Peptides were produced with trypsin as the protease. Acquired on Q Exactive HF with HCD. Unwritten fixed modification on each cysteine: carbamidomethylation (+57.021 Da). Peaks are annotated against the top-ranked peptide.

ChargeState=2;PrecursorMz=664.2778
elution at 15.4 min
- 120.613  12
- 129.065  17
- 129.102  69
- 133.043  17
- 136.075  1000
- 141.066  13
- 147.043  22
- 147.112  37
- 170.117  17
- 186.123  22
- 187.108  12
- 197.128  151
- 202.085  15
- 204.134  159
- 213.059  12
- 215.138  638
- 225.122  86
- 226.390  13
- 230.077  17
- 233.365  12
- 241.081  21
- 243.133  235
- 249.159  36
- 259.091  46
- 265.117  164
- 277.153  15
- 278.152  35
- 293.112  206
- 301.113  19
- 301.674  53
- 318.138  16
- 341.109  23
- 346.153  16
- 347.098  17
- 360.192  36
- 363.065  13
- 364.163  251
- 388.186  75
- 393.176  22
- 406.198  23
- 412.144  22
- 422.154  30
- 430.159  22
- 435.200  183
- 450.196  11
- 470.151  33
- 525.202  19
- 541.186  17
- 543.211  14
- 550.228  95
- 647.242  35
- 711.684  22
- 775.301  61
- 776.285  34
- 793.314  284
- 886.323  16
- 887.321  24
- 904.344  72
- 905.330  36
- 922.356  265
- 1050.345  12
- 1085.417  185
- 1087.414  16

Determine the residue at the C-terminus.
Lysine, symbol K.

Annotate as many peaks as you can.
147.112: y1; 204.134: y2; 364.163: y3; 435.200: y4; 550.228: y5; 793.314: y7; 922.356: y8; 1085.417: y9; 543.211: y9^2; 243.133: b2; 406.198: b3; 129.102: y1-H2O; 186.123: y2-H2O; 187.108: y2-NH3; 346.153: y3-H2O; 647.242: y6-NH3; 775.301: y7-H2O; 776.285: y7-NH3; 904.344: y8-H2O; 905.330: y8-NH3; 225.122: b2-H2O; 388.186: b3-H2O; 215.138: a2; 230.077: int. ND; 241.081: int. EE-H2O; 249.159: int. LY-CO; 259.091: int. EE; 265.117: int. YE-CO; 277.153: int. LY; 293.112: int. YE; 301.113: int. NDA; 347.098: int. DAC; 422.154: int. YEE; 430.159: int. ENDA; 133.043: immonium C(cam); 136.075: immonium Y

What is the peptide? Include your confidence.
ELYEENDACGK, secure

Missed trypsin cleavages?
Zero missed sites.

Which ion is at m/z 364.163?
The m/z 364.163 peak is y3, meaning the last 3 residues (CGK), charge 1+.

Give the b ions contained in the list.
b2 and b3.

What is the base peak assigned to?
What appears at m/z 136.075 is immonium Y, namely the immonium ion of tyrosine.